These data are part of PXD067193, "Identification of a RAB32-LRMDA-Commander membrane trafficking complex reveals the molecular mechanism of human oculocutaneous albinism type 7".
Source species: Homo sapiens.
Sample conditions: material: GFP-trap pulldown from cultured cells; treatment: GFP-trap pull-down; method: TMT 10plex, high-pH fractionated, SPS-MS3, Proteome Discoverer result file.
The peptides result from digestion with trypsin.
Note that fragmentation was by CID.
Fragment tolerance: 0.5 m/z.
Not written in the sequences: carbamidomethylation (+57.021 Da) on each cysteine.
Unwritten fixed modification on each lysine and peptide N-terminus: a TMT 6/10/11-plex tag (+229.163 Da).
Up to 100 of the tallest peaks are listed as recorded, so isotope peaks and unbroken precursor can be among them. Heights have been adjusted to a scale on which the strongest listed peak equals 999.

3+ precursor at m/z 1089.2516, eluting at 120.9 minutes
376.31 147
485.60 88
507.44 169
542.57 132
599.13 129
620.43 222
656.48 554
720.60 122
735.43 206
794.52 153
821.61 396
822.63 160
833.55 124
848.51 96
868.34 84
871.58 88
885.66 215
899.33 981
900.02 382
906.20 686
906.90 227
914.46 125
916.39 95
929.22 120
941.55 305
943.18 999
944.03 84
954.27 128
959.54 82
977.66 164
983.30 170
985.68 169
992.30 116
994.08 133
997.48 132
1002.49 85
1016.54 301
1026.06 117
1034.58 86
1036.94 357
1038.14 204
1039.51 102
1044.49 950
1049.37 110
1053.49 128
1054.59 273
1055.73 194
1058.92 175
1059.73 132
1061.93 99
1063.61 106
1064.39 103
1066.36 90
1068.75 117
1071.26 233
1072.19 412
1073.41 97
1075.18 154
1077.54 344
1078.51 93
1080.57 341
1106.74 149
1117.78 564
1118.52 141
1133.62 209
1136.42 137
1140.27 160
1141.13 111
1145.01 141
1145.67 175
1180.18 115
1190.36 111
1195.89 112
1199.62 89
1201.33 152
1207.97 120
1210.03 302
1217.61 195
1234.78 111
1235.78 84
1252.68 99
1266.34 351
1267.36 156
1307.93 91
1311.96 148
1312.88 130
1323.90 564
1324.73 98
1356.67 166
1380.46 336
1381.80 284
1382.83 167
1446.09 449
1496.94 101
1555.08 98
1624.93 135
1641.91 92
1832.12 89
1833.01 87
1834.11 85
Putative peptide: KFVHLLDQSDQDFQEELDLMK
Probability: 0.99
Other contenders: none found
Modified residues: only the fixed ones
Chemical formula: C138[13C]12H236N31[15N]3O44S
Monoisotopic mass: 3264.7309 Da
Precursor error: +0.6 ppm
Matched intensity: 38%
Bond coverage: 15 of 20
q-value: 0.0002
Protein match: Ras GTPase-activating-like protein IQGAP1 (IQGAP1, P46940)
Location: 871-891
Taxon: Homo sapiens
Observed mass: 3264.733 Da
Fragment matches:
mz,ion
376.31,y1
507.44,y2
620.43,y3
735.43,y4
848.51,y5
977.66,y6
1106.74,y7
1234.78,y8
1381.80,y9
1496.94,y10
1624.93,y11
833.55,b3
599.13,b6(2+)
1311.96,b7
656.48,b7(2+)
720.60,b8(2+)
1641.91,b10
821.61,b10(2+)
885.66,b11(2+)
943.18,b12(2+)
1016.54,b13(2+)
1080.57,b14(2+)
1145.01,b15(2+)
1210.03,b16(2+)
1266.34,b17(2+)
1323.90,b18(2+)
1380.46,b19(2+)
1446.09,b20(2+)
959.54,y6-18
1235.78,y8 13C
1312.88,b7 13C
1382.83,y9 13C